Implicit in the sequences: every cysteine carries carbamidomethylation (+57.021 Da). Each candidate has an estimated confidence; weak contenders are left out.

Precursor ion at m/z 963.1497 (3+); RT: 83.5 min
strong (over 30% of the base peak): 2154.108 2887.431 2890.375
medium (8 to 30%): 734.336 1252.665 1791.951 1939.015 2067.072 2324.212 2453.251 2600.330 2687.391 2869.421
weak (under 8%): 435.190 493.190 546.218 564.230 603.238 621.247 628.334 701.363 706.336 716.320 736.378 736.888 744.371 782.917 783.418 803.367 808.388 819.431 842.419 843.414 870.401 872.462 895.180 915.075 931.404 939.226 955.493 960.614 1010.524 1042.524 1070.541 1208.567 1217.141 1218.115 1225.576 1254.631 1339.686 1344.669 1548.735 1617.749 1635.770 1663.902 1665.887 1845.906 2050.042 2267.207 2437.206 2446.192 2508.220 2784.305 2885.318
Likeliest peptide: EASFEGISQFQVNNTLLHPVIVECR, probability 99%
Molecular formula: C127H199N35O40S | Theoretical neutral mass: 2886.4334 Da | Mass error: -2.1 ppm | Share of listed intensity explained: 68% | Neutral mass: 2886.427 Da
Peak annotations: 872.462 -> y7+; 782.917 -> y13++; 1663.902 -> y14+; 1791.951 -> y15+; 1939.015 -> y16+; 2067.072 -> y17+; 2154.108 -> y18+; 2267.207 -> y19+; 2324.212 -> y20+; 2453.251 -> y21+; 2600.330 -> y22+; 2687.391 -> y23+; 435.190 -> b4+; 564.230 -> b5+; 621.247 -> b6+; 734.336 -> b7+; 2050.042 -> y17-NH3+; 1218.115 -> y21-H2O++; 546.218 -> b5-H2O+; 603.238 -> b6-H2O+; 716.320 -> b7-H2O+; 803.367 -> b8-H2O+; 931.404 -> b9-H2O+; 706.336 -> a7+; 2887.431 -> precursor+; 783.418 -> y13++ M+1

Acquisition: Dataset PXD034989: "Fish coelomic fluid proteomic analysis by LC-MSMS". Digestion enzyme: trypsin. What were the spectra measured on? timsTOF Pro.